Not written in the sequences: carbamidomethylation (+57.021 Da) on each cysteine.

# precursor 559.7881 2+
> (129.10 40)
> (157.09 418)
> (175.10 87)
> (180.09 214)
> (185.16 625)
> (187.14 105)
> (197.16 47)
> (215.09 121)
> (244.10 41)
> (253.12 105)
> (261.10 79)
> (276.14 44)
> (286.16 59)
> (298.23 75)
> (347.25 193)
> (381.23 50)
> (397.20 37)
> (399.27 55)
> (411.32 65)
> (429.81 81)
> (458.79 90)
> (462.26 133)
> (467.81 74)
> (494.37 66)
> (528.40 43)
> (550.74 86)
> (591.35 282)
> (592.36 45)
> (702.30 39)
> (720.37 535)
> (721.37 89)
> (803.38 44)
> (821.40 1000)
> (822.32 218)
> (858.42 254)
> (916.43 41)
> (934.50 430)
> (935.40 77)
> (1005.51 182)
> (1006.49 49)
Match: IAITEEDATR (99%)
Error: +0.1 ppm
Share of listed intensity explained: 81%
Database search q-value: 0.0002
Protein match: Aspartyl/glutamyl-tRNA(Asn/Gln) amidotransferase subunit C (gatC, A0A147J494)
Order taken from the database: none
Ion assignments:
a2 or y1-H2O: 157.09
y1: 175.10
b2: 185.16
y2: 276.14
b3: 298.23
y3: 347.25
b4-H2O: 381.23
b4: 399.27
y7^2: 411.32
y8-H2O^2: 458.79
y4: 462.26
y8^2: 467.81
y9-H2O^2: 494.37
b5: 528.40
parent-H2O^2: 550.74
y5: 591.35
y5 iso1: 592.36
y6-H2O: 702.30
y6: 720.37
y6 iso1: 721.37
y7-H2O: 803.38
y7: 821.40
y7 iso1: 822.32
y8-H2O: 916.43
y8: 934.50
y8 iso1: 935.40
y9: 1005.51
y9 iso1: 1006.49

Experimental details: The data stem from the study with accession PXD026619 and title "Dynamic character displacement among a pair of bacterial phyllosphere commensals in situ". Species in the dataset: Rhizobium sp. Leaf68 and Sphingomonas sp. Leaf257. The proteins underwent trypsin digestion. The peptide ions were fragmented by HCD; the mass spectrometer was Orbitrap Fusion. Fragment masses are of low resolution, good to about 0.5 m/z.